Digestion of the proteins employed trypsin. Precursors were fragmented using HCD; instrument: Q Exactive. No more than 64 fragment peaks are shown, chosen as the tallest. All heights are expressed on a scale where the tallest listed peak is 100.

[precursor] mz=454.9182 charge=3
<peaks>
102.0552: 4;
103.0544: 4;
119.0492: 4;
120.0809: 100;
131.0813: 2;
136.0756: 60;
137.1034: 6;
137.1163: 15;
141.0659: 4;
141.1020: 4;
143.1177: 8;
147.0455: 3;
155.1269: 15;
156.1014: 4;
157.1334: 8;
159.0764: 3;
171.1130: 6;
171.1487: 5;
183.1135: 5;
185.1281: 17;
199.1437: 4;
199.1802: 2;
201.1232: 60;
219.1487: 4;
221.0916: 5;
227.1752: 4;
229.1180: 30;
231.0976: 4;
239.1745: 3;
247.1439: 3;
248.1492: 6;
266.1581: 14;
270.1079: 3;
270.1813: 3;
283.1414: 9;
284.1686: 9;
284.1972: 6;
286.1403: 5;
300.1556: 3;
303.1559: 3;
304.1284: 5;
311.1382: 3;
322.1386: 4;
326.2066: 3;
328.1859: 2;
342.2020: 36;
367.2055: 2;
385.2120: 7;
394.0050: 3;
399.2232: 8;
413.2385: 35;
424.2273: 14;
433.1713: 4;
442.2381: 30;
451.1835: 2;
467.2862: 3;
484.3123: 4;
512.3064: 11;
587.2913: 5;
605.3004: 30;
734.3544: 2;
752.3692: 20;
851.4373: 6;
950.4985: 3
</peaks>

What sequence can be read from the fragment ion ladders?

Precursor: m/z 454.9182; charge: 3+; neutral mass: 1361.733 Da.

y series, read from the C-terminus, beginning at water plus a proton (19.018):
y1 155.1269: +136.1091 = K(+8.01)
y2 284.1686: +129.0417 = E
y3 385.2120: +101.0434 = T
y4 442.2381: +57.0261 = G
y5 605.3004: +163.0623 = Y
y6 752.3692: +147.0688 = F
y7 851.4373: +99.0681 = V
y8 950.4985: +99.0612 = V
Subtracting the last y ion from MH+: 412.24 = residues not identified by this step

b ladder from the N-terminus, baseline proton = 1.007:
b2 229.1180: +228.1107 = possibly D + L/I, or E + V, or M + P
b3 342.2020: +113.0840 = L/I
b4 413.2385: +71.0365 = A
b5 512.3064: +99.0679 = V

So far the sequence reads [gap 228.1107]LAVVFYGTEK(+8), with masses in place of the unread parts. Read L as L or I.

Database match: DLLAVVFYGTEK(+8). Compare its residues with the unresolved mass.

Gap 228.1107 -> DL (228.111)
Whole peptide: calculated 1361.732 Da, measured 1361.733.

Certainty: 99%
Interpreted peaks:
y_1 155.1269
y_2 284.1686
y_3 385.2120
y_4 442.2381
y_5 605.3004
y_5^2 303.1559
y_6 752.3692
y_7 851.4373
y_8 950.4985
b_2 229.1180
b_3 342.2020
b_4 413.2385
b_5 512.3064
y_1-18 137.1163
y_2-18 266.1581
y_3-18 367.2055
y_4-18 424.2273
y_5-18 587.2913
y_6-18 734.3544
a_2 201.1232
a_5 484.3123
int(GT-28) 131.0813
int(GT-18) 141.0659
int(AV-28) 143.1177
int(LA-28) 157.1334
int(GT) 159.0764
int(AV) 171.1130
int(VV-28) 171.1487
int(LA) 185.1281
int(VV) 199.1437
int(LL-28) 199.1802
int(VF-28) 219.1487
int(YG) 221.0916
int(LL) 227.1752
int(TE) 231.0976
int(VF) 247.1439
int(AVV) 270.1813
int(FY-28) 283.1414
int(LAV) 284.1972
int(YGT-18) 304.1284
int(FY) 311.1382
int(YGT) 322.1386
int(YGTE) 451.1835
imm E 102.0552
imm F 120.0809
imm Y 136.0756